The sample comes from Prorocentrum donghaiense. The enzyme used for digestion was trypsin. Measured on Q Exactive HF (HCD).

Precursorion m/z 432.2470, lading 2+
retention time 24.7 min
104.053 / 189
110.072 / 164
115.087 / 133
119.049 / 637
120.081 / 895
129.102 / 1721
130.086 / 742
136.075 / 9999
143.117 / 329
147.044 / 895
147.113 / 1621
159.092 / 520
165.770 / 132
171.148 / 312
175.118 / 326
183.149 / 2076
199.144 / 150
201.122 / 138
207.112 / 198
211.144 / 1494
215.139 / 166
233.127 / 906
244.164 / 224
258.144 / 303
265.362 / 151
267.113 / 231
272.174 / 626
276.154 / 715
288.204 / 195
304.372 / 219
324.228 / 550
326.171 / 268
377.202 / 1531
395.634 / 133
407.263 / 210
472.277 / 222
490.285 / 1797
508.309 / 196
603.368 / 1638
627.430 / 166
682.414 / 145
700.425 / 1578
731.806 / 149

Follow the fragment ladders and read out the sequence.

Neutral precursor mass: 862.479 Da, from m/z 432.2470 at charge 2+.

Here is the y series, read from the C-terminus and starting from water plus a proton (19.018):
y1 147.113: +128.095 = K
y2 276.154: +129.041 = E
y3 377.202: +101.048 = T
y4 490.285: +113.083 = L/I
y5 603.368: +113.083 = L/I
y6 700.425: +97.057 = P
MH+ exceeds the last y ion by 163.06, corresponding to Y

The peptide matched here is YPLLTEK; its mass is calculated as 862.480 Da. Note that the steps do not separate L from I.

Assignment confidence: 0.99
Fragment annotation:
y1 +K 147.113
y2 +E 276.154
y3 +T 377.202
y4 +L 490.285
y5 +L 603.368
y6 +P 700.425
y1-H2O 129.102
y1-NH3 130.086
y2-H2O 258.144
y4-H2O 472.277
y6-H2O 682.414
a2 233.127
int. PL-CO 183.149
int. PL 211.144
int. LT 215.139
int. PLL 324.228
immonium Y 136.075